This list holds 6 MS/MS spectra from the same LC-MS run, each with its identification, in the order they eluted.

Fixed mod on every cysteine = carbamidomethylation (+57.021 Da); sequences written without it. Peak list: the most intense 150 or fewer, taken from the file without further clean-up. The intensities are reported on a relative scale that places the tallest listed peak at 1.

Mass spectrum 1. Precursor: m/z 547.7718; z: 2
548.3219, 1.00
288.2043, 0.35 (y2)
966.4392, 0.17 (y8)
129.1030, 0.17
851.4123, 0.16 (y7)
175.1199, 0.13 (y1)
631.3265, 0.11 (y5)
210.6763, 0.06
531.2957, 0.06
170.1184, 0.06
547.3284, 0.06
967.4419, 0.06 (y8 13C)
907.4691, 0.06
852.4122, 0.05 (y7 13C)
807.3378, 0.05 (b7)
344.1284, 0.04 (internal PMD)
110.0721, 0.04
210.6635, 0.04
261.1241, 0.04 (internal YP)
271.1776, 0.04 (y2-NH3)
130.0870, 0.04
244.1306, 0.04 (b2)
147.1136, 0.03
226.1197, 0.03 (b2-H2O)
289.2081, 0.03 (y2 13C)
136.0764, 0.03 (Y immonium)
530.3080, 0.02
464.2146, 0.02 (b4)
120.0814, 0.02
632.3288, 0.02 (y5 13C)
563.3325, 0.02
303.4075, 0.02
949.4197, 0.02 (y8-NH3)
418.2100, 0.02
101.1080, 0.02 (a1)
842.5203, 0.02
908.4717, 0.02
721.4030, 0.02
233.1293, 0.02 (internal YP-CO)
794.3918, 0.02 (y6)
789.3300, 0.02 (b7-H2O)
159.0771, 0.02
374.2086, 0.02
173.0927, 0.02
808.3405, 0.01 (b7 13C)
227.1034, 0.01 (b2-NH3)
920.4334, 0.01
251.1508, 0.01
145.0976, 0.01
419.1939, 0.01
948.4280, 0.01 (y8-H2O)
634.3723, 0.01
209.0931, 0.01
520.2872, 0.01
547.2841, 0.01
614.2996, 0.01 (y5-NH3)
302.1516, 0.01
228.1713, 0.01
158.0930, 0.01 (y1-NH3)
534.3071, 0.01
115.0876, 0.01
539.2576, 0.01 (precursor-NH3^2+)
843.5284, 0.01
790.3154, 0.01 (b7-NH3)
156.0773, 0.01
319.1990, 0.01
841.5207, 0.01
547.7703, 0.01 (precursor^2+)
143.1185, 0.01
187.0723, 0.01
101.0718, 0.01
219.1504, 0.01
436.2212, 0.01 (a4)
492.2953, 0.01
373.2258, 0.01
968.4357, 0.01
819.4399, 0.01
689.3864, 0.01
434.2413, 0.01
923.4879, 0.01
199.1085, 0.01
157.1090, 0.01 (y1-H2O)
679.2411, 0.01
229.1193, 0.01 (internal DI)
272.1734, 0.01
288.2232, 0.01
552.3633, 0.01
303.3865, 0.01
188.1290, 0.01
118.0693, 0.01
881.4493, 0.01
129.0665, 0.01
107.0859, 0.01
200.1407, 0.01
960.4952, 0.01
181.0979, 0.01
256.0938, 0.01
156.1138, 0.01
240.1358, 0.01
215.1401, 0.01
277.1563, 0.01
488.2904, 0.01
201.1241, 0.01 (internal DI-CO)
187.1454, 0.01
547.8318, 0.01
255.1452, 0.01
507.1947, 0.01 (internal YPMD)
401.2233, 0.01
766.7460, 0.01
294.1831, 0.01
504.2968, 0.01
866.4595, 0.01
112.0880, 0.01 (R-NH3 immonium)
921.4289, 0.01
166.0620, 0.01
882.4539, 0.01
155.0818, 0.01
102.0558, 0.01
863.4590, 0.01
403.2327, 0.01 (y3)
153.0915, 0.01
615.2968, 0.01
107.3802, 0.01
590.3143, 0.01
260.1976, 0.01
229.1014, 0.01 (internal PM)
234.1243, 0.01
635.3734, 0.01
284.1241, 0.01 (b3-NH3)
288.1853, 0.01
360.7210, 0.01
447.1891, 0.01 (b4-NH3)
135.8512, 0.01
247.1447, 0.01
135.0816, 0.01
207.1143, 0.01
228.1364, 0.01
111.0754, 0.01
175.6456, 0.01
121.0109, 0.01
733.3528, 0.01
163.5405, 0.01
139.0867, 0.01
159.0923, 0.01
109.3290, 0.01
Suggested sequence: KN[Deamidated]GYPMDIR
ID confidence: 0.99
Bond coverage: 7 of 8
Residues whose order the peaks leave open: P5-M6

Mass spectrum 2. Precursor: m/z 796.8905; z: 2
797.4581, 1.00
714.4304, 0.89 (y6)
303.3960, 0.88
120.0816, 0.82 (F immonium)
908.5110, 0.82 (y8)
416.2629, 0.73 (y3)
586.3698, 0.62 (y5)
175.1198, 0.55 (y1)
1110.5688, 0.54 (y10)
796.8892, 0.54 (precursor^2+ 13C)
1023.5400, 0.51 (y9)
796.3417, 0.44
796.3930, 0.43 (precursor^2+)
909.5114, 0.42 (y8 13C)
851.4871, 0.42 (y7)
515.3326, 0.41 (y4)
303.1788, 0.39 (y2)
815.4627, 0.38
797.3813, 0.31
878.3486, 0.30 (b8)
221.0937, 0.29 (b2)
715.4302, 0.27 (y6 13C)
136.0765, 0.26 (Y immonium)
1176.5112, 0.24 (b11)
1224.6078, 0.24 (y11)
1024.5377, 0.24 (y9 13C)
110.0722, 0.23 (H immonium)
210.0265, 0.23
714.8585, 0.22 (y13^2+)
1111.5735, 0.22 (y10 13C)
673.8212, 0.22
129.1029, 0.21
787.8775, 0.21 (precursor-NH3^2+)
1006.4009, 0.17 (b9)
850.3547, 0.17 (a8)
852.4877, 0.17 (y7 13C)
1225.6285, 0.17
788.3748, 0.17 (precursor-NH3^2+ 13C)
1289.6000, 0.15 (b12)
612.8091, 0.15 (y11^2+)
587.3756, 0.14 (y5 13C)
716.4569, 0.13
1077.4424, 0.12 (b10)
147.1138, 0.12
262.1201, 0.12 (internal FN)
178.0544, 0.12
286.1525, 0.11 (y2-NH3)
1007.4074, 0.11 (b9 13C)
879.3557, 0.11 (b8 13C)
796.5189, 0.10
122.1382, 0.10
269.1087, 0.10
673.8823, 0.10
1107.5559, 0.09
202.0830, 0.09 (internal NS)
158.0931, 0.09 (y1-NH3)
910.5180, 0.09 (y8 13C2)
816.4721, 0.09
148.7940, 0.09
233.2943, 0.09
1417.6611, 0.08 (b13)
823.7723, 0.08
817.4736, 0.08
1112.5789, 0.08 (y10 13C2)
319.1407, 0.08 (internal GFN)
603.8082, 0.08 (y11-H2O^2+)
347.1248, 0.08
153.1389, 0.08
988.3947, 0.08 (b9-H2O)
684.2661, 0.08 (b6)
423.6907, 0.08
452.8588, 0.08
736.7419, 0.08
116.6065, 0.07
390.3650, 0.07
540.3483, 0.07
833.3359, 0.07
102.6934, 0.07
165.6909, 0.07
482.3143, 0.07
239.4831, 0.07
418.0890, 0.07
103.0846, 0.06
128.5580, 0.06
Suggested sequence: YGFNSDGHQAVLQR selected as M+1
ID confidence: 0.99
Bond coverage: 13 of 13
Residues whose order the peaks leave open: none

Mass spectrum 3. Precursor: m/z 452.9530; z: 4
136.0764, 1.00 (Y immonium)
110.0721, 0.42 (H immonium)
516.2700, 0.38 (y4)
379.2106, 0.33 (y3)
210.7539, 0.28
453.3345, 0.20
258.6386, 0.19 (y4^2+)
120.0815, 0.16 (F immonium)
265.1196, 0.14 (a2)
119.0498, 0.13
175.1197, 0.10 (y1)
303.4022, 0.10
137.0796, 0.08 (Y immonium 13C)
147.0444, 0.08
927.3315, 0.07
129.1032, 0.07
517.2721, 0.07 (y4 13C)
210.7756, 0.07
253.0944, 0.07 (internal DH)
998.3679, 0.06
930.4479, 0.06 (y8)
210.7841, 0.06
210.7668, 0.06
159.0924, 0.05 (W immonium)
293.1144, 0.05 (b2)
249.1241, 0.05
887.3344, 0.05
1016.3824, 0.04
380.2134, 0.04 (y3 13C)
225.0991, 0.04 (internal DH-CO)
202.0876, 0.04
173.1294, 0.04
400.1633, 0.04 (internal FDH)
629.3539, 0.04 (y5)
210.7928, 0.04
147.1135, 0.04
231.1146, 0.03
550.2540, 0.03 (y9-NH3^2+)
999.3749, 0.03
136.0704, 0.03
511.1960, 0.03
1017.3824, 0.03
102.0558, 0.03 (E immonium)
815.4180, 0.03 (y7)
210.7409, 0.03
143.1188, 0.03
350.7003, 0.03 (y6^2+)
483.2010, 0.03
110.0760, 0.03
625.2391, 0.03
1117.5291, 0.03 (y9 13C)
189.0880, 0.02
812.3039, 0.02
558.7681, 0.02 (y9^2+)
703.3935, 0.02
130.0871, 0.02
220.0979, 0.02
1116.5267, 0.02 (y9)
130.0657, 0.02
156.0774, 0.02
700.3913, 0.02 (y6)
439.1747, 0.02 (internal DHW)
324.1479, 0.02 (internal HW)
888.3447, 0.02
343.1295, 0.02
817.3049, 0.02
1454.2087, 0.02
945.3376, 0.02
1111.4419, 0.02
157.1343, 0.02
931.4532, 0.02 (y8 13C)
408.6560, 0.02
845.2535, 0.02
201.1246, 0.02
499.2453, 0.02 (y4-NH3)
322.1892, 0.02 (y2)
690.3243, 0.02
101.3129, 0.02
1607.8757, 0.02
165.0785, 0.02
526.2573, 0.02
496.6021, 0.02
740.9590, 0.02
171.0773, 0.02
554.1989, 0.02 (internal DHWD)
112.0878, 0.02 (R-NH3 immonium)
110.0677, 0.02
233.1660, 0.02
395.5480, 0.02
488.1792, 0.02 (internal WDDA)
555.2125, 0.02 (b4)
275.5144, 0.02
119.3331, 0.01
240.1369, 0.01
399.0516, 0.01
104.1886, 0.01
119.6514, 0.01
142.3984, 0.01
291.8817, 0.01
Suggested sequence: YEFDHWDDAIHGFR selected as M+1
ID confidence: 0.99
Bond coverage: 11 of 13
Residues whose order the peaks leave open: Y1-E2, F3-D4

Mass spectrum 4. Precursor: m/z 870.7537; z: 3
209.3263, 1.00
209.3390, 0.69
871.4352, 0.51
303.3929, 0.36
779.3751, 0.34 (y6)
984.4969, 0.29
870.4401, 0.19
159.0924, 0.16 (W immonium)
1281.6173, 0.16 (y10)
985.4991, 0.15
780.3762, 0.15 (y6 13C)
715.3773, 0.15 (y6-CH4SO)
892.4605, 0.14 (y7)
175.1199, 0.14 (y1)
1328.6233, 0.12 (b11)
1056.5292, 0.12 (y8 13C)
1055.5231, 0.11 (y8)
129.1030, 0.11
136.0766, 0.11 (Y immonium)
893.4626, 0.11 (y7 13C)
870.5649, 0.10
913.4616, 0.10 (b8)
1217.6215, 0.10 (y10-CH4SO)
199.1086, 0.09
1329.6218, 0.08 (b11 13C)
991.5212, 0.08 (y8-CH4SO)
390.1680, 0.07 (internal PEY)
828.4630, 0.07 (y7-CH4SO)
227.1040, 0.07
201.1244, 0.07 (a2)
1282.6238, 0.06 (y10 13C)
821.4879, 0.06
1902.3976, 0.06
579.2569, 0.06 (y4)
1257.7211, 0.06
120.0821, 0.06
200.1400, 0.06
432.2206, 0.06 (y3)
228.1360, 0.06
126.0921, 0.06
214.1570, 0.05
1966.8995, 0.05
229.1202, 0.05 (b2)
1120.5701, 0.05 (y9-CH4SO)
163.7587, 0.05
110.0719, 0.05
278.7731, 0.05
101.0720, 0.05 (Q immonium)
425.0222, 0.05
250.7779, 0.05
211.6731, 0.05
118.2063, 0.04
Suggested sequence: IDQAKEDLWNDPEYLSLM[Oxidation]QER selected as M+1
ID confidence: 0.90
Bond coverage: 9 of 20
Residues whose order the peaks leave open: I1-D2, Q3-L8, W9-D11, P12-E13, S16-L17, Q19-E20

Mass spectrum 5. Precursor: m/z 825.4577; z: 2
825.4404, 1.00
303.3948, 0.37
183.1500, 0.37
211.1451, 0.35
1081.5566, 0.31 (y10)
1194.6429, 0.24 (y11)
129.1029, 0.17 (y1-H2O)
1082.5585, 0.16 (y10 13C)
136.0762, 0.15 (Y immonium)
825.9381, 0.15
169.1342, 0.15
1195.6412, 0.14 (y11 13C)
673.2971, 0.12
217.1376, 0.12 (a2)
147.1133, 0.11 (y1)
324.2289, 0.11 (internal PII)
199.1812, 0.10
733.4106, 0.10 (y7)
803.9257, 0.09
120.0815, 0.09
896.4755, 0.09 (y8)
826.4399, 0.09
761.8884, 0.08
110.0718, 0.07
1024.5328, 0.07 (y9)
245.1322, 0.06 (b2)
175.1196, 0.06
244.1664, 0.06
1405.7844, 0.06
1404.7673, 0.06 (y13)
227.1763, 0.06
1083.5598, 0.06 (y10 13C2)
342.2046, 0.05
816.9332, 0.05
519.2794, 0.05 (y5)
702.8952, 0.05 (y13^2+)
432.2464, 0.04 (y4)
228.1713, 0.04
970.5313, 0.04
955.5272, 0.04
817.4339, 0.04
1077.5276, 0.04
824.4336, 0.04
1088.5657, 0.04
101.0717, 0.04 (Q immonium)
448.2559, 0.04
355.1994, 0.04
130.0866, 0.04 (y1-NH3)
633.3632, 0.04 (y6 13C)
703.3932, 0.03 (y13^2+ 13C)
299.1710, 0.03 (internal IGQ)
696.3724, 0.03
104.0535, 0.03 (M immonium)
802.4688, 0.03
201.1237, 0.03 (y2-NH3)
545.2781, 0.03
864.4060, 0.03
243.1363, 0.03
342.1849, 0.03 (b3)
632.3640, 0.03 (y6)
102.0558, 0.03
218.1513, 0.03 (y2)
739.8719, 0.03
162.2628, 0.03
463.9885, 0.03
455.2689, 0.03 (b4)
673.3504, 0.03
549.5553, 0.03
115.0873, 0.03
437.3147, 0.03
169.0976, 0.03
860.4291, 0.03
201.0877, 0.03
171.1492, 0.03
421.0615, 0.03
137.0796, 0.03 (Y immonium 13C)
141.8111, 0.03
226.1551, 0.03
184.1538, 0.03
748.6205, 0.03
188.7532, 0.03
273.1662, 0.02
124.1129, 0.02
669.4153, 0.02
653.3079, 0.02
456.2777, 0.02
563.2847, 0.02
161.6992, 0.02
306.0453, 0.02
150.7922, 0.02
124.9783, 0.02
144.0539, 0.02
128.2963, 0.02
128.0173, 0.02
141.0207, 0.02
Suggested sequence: LMPIIGQYTISDVAK selected as M+1
ID confidence: 0.99
Bond coverage: 12 of 14
Residues whose order the peaks leave open: L1-M2, D12-V13

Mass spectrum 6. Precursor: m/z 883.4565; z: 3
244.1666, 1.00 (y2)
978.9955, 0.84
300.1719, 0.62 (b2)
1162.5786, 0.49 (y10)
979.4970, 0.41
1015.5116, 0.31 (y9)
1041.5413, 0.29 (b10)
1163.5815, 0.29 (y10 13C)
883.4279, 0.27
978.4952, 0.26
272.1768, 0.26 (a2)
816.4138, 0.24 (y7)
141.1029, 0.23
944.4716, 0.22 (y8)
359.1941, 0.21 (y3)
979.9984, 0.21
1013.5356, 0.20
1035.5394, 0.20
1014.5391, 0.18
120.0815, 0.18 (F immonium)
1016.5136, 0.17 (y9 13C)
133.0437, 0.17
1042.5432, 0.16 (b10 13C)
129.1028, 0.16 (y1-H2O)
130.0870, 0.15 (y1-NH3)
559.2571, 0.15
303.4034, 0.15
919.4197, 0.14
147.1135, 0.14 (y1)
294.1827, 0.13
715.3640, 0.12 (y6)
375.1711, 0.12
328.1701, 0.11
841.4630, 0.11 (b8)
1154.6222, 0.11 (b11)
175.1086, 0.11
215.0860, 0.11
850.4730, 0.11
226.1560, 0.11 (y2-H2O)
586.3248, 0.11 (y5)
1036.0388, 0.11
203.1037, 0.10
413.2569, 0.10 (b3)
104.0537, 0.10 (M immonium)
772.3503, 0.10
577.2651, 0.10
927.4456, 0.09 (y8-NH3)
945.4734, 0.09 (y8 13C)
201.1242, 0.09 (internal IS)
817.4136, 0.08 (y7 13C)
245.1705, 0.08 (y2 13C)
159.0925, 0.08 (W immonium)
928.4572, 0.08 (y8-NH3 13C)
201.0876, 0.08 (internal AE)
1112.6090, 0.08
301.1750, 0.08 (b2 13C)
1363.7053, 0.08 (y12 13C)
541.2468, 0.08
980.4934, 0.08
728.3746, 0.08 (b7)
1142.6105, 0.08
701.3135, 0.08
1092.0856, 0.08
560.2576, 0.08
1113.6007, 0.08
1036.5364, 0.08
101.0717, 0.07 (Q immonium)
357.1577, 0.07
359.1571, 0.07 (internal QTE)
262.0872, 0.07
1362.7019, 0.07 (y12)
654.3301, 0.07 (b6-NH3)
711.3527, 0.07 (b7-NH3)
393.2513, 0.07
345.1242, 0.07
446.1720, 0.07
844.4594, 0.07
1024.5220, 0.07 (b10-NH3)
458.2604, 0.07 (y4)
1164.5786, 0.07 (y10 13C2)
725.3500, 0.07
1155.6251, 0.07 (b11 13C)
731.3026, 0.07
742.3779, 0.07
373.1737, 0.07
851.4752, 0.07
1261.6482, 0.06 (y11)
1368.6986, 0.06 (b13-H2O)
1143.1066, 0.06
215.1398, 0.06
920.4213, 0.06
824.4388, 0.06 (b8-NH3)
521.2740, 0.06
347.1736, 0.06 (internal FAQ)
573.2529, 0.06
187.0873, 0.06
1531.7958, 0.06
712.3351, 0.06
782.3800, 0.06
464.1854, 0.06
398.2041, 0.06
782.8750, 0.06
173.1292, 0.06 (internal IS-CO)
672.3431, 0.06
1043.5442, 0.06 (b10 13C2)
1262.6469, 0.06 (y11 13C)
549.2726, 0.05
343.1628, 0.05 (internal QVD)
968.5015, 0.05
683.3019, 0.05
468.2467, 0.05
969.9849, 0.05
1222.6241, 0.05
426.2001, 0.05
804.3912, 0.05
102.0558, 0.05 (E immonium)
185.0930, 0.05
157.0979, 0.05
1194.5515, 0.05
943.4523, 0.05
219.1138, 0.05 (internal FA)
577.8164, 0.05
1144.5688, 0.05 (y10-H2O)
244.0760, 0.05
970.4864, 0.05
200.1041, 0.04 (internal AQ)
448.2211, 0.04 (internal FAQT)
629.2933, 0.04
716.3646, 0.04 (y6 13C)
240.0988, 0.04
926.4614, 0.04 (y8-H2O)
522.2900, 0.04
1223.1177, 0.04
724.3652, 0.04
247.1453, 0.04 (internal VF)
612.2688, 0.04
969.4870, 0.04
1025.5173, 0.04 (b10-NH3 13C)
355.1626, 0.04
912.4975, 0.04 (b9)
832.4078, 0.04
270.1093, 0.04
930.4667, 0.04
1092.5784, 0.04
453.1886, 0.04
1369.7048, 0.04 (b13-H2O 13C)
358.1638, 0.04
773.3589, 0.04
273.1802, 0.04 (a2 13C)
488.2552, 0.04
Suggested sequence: IWISNGGIAEIMTVFAQTEQVDPK selected as M+1
ID confidence: 0.99
Bond coverage: 19 of 23
Residues whose order the peaks leave open: I1-W2, S4-G7

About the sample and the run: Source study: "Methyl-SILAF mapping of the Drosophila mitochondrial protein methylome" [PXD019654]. The biological material was derived from Drosophila melanogaster. The study maps mitochondrial protein methylation in Drosophila larvae using stable isotope labelling of amino acids in flies (methyl-SILAF) on holidic food. These runs appear to test whether folate species contribute methyl groups to proteins: larvae were fed heavy-labelled serine and total lysates were compared with a background run. The protease used was trypsin. Method used for fragmentation: HCD.